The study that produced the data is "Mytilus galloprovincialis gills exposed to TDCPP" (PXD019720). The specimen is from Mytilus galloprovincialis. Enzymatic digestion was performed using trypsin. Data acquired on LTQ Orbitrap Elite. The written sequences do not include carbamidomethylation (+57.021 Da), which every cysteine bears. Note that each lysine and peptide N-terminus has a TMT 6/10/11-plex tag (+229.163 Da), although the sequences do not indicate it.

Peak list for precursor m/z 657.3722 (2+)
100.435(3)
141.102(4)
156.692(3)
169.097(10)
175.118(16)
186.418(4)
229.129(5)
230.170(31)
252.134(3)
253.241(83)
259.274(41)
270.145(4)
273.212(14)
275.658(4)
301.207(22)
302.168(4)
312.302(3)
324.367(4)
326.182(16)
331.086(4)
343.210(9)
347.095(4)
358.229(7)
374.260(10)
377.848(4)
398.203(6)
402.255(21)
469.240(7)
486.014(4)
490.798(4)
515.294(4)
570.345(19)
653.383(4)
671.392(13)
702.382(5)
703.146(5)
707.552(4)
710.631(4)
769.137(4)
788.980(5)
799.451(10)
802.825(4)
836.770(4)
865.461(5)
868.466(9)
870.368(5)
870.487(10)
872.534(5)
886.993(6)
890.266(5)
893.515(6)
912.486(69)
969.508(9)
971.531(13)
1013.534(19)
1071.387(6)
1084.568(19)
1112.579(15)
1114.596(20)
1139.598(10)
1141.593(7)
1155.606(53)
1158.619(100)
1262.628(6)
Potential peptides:
1. ATPATQATPAR, probability 99%
PTMs: only the fixed ones | Formula: C53[13C]4H97N16[15N]O18 | Explained intensity: 39% | Bonds covered: 8 of 10 | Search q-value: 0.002 | Protein: Coronin-1B/1C/6 (MGAL_10B050757, A0A8B6EMU2) | Protein positions: 212-222 | Observed mass: 1312.730 Da | Cleavage: one end was not made by the enzyme
Peak identities: 175.118 -> y1 | 229.129 -> y2-17 | 230.170 -> cleaved tag | 252.134 -> TPA-18 internal | 270.145 -> TPA internal | 273.212 -> a1 | 301.207 -> b1 | 326.182 -> y3-17 | 343.210 -> y3 | 374.260 -> a2 | 398.203 -> PATQ internal | 402.255 -> b2 | 469.240 -> PATQA internal | 515.294 -> y5 | 570.345 -> b4 | 653.383 -> b5-18 | 671.392 -> b5 | 799.451 -> b6 | 870.487 -> b7 | 912.486 -> y9 | 971.531 -> b8 | 1013.534 -> y10